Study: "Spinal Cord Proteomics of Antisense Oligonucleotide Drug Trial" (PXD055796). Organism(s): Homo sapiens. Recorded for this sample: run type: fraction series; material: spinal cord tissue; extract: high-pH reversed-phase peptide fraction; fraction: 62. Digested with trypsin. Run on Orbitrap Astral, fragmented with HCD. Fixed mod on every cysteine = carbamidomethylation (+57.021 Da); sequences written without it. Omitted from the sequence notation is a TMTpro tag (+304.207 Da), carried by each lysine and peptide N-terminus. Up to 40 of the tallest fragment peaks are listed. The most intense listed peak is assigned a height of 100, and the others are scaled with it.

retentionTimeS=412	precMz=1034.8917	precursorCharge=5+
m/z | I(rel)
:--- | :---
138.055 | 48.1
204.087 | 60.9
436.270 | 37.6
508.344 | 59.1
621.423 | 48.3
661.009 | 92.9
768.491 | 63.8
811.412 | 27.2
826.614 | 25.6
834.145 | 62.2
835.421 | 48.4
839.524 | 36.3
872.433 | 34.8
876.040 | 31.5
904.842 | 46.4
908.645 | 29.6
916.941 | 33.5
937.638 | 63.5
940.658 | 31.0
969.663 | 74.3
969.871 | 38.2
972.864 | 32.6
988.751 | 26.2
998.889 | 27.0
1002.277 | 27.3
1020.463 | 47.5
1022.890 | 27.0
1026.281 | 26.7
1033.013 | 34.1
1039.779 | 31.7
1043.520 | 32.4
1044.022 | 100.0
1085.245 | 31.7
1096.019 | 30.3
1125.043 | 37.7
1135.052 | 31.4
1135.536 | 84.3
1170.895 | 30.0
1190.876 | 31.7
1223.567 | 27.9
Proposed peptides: {"VVRPDSELGERPPEDNQSFQYDHEAFLGK carrying about 1200 Da of N-glycan of unsettled composition, taking the precursor as the M+2 isotope peak": 0.90}
Neutral mass: 5169.422 Da
Interpreted peaks:
HexNAc fragment	138.06
HexNAc	204.09
b5++	436.27
y2+	508.34
y3+	621.42
b15+++	661.01
y4+	768.49
y5+	839.52
Y2+Fuc^5	904.84
Y5^5	972.86
Y1++++	1043.52